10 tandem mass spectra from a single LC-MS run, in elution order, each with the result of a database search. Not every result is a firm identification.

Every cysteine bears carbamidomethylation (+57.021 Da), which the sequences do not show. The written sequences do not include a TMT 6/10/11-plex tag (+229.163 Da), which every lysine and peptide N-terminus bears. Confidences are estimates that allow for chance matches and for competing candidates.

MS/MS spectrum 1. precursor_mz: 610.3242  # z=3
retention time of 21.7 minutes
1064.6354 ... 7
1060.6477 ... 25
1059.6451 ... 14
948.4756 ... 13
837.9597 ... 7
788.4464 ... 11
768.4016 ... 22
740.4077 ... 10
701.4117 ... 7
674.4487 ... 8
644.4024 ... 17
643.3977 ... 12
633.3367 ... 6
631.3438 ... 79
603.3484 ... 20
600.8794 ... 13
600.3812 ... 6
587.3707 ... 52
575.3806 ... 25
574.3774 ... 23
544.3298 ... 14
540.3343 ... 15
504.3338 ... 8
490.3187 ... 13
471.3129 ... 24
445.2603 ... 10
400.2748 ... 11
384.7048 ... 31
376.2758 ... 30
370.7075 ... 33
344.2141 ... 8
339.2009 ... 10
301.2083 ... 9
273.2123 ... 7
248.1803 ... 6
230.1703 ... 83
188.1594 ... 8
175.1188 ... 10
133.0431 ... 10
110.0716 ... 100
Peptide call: GIACHICSNPNK (99%)
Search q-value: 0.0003
Order taken from the database: G1-I2
Fragment ions:
110.0716 immonium H
230.1703 cleaved tag
631.3438 b4
587.3707 y3
384.7048 b5^2+
376.2758 y1
471.3129 b3
768.4016 b5
603.3484 a4
948.4756 y6
490.3187 y2
400.2748 b2
788.4464 y5
133.0431 immonium C(cam)
740.4077 a5
701.4117 y4

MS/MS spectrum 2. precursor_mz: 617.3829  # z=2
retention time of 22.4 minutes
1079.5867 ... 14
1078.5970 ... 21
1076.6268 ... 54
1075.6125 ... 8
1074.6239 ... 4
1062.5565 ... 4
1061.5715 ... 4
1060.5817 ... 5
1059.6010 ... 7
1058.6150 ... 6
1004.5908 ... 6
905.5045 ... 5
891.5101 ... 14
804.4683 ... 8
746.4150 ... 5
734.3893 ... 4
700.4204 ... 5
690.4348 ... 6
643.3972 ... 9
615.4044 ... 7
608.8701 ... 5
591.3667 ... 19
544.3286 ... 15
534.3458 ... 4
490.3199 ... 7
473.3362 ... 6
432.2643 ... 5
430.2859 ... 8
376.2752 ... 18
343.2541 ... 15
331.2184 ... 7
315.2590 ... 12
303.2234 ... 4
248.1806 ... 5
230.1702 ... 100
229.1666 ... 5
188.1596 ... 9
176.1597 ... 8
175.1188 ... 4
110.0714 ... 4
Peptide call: LSNVGGTK (99%)
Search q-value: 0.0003
Order taken from the database: G6-T7
Fragment ions:
230.1702 cleaved tag
591.3667 y4
376.2752 y1
544.3286 b3
343.2541 b1
891.5101 y7
315.2590 a1
643.3972 b4
430.2859 b2
615.4044 a4
690.4348 y5
608.8701 p-NH3^2+
700.4204 b5
534.3458 y3

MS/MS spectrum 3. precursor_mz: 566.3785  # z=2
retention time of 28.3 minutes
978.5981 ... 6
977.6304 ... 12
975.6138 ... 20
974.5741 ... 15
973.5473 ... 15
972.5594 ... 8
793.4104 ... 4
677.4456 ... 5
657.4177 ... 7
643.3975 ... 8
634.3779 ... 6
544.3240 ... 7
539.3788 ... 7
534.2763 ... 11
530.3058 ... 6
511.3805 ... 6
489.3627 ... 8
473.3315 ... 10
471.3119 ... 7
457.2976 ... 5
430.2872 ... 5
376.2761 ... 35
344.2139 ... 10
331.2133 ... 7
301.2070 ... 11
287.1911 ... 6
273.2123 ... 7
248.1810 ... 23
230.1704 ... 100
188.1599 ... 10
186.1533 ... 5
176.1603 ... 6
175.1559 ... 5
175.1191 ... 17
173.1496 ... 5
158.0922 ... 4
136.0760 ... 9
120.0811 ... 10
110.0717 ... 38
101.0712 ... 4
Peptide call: AAAVTLK (40%) or VAGSVLK (20%) or anything else (40%)
The evidence is split between these peptides.
Fragment ions for the first candidate:
230.1704 cleaved tag
376.2761 y1
301.2070 b1
489.3627 y2
643.3975 b5
273.2123 a1

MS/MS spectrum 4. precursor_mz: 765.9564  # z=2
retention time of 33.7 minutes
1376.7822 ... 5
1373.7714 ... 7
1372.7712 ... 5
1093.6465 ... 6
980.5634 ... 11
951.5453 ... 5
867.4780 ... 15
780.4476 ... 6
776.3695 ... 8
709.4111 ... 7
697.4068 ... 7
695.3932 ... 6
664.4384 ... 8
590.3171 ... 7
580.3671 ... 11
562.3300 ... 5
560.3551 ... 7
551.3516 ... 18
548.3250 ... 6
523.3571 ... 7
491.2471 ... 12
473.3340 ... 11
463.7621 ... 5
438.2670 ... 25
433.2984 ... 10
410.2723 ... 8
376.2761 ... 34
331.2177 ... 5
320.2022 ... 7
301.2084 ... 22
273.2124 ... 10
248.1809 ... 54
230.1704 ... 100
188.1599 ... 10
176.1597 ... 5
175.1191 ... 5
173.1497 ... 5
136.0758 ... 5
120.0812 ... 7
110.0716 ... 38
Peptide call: AHLLSAEFGK (99%)
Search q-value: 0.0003
Order taken from the database: none
Fragment ions:
230.1704 cleaved tag
110.0716 immonium H
376.2761 y1
438.2670 b2
301.2084 b1
551.3516 b3
867.4780 y6
980.5634 y7
580.3671 y3
273.2124 a1
433.2984 y2
410.2723 a2
664.4384 b4
523.3571 a3
709.4111 y4
120.0812 immonium F
780.4476 y5
1093.6465 y8
951.5453 b7

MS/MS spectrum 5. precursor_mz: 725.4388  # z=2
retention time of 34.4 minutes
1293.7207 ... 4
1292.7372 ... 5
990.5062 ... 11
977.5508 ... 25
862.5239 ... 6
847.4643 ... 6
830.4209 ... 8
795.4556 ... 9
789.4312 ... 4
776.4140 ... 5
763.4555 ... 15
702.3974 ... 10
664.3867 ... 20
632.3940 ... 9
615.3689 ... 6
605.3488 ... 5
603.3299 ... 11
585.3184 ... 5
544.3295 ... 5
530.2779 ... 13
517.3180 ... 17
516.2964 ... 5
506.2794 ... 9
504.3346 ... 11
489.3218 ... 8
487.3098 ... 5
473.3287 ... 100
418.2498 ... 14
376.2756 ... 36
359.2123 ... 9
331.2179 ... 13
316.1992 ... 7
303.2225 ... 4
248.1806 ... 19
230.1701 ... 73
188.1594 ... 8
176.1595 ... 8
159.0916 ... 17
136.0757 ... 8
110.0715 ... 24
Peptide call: TSVFVVDPK (99%)
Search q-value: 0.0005
Order taken from the database: none
Fragment ions:
473.3287 y2
230.1701 cleaved tag
376.2756 y1
977.5508 b7
664.3867 b4
517.3180 b3
763.4555 b5
418.2498 b2
331.2179 b1
489.3218 a3
862.5239 b6
303.2225 a1

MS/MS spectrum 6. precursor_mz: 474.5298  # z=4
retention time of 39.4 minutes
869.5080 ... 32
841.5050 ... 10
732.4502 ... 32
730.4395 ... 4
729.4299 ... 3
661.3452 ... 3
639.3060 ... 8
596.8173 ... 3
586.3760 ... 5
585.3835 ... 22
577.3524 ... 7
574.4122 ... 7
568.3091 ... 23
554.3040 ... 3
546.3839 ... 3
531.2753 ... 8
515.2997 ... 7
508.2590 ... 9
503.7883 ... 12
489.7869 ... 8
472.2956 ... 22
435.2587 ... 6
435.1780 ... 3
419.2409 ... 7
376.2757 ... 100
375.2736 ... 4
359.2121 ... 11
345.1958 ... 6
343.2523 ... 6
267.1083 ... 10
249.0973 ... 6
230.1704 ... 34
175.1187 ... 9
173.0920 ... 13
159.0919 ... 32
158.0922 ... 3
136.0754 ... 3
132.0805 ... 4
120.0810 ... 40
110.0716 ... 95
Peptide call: ELLFHHEWVVK (99%)
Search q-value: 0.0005
Order taken from the database: none
Fragment ions:
376.2757 y1
110.0716 immonium H
120.0810 immonium F
230.1704 cleaved tag
869.5080 b5
732.4502 b4
159.0919 immonium W
568.3091 b7^2+
585.3835 b3
472.2956 b2
503.7883 b6^2+
359.2121 b1
267.1083 int HE
574.4122 y3
249.0973 int HE-H2O
435.2587 b5^2+
661.3452 b8^2+

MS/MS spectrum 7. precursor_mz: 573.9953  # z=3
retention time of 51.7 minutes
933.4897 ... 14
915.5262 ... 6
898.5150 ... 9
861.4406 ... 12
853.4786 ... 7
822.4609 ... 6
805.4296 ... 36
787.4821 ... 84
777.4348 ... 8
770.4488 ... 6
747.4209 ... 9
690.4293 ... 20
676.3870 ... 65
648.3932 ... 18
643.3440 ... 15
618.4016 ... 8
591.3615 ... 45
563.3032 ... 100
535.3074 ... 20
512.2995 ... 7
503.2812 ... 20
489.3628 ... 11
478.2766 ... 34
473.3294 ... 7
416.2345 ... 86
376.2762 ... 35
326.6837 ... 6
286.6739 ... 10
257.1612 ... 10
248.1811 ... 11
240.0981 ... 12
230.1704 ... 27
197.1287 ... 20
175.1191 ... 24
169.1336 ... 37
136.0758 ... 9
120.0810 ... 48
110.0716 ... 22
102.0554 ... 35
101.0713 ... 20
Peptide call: ADFLEQPVLGFVR (99%)
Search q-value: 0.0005
Order taken from the database: A1-D2, G10-V12
Fragment ions:
563.3032 b3
416.2345 b2
787.4821 y7
676.3870 b4
120.0810 immonium F
591.3615 y5
169.1336 int PV-CO
805.4296 b5
102.0554 immonium E
478.2766 y4
230.1704 cleaved tag
175.1191 y1
197.1287 int PV
101.0713 immonium Q
535.3074 a3
690.4293 y6
648.3932 a4
933.4897 b6
257.1612 y2-NH3
898.5150 y8-NH3
777.4348 a5
770.4488 y7-NH3

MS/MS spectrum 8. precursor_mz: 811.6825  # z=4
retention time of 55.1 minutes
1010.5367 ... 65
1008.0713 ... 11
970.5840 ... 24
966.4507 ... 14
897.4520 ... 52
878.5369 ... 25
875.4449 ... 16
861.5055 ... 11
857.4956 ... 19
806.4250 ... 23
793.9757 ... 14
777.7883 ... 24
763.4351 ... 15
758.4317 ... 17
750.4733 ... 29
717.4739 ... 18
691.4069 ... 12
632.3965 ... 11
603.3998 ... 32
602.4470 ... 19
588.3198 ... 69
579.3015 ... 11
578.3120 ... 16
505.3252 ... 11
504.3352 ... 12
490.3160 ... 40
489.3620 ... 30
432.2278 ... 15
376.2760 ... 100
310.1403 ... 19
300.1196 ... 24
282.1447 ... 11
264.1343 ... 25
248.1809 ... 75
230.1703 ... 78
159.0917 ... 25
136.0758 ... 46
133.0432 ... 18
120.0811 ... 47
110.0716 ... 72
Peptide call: ETQPPDLPTTALGGCPSDWIQFLNK (90%)
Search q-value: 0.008
Order taken from the database: E1-Q3, P4-D6, P8-I20
Fragment ions:
376.2760 y1
230.1703 cleaved tag
588.3198 b3
1010.5367 b7
897.4520 b6
120.0811 immonium F
490.3160 y2
603.3998 y3
750.4733 y4
159.0917 immonium W
878.5369 y5
300.1196 int PSD
310.1403 int PPD
133.0432 immonium C(cam)
861.5055 y5-NH3

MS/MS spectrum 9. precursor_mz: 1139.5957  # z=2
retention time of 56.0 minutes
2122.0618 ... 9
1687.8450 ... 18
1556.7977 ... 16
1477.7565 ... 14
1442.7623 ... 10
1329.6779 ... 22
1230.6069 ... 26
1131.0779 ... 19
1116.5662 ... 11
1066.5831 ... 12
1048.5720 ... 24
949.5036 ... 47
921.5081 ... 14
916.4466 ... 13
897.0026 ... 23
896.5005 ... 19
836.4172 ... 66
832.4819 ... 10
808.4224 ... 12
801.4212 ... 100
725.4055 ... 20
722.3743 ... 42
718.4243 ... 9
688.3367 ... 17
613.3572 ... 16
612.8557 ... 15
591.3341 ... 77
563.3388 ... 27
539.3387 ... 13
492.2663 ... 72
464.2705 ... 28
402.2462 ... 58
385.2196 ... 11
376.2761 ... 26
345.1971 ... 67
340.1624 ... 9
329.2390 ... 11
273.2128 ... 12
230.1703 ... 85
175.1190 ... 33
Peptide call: DFVMNLVNSLDIGNDNIR (90%)
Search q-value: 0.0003
Order taken from the database: S9-L10, G13-D15, N16-I17
Fragment ions:
801.4212 y7
230.1703 cleaved tag
591.3341 b3
492.2663 b2
345.1971 b1
836.4172 b5
402.2462 y3
949.5036 b6
722.3743 b4
175.1190 y1
464.2705 a2
563.3388 a3
1230.6069 y11
1048.5720 b7
1329.6779 y12
1131.0779 p-NH3^2+
1687.8450 y15
688.3367 y6
1556.7977 y14
921.5081 a6
1477.7565 b11
916.4466 y8
808.4224 a5
385.2196 y3-NH3
1116.5662 y10
1442.7623 y13

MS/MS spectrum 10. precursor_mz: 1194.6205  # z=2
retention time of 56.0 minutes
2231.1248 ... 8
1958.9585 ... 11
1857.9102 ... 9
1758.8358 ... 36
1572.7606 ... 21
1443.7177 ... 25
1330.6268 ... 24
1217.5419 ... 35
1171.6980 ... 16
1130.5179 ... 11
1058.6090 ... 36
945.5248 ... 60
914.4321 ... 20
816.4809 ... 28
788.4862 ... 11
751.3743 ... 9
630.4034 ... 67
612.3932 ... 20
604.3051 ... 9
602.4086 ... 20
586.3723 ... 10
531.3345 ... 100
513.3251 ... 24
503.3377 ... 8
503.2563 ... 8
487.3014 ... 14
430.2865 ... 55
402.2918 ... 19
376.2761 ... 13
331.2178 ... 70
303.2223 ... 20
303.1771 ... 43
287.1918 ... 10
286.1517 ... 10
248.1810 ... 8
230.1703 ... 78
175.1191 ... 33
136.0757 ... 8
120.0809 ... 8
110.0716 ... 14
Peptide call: TVTVWELISSEYFTAEQR (99%)
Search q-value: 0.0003
Order taken from the database: S10-E11, A15-E16
Fragment ions:
531.3345 b3
230.1703 cleaved tag
331.2178 b1
630.4034 b4
945.5248 b6
430.2865 b2
303.1771 y2
1758.8358 y14
1058.6090 b7
1217.5419 y10
175.1191 y1
816.4809 b5
1443.7177 y12
513.3251 b3-H2O
1330.6268 y11
1572.7606 y13
612.3932 b4-H2O
914.4321 y7
602.4086 a4
303.2223 a1
402.2918 a2
1171.6980 b8
788.4862 a5
1130.5179 y9
1958.9585 y16
286.1517 y2-NH3
1857.9102 y15
604.3051 y5
751.3743 y6
503.3377 a3
503.2563 y4
136.0757 immonium Y
120.0809 immonium F

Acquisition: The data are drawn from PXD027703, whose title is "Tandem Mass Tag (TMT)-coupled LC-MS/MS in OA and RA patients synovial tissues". The sample was taken from Homo sapiens. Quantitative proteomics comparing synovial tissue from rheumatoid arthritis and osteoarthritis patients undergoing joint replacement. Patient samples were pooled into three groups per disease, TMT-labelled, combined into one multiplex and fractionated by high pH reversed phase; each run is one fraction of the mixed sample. Synovial tissue lysed in SDT buffer (SDS, Tris, DTT), trypsin digestion, TMT labelling, high pH reversed-phase fractionation into fractions, LC-MS/MS on Q Exactive. Recorded for this sample: run type: fraction series; material: synovial tissue; mixed groups: rheumatoid arthritis pools and osteoarthritis pools; extract: high pH reversed-phase peptide fraction. Proteolysis: trypsin. Fragment spectra were generated by HCD and measured on Q Exactive.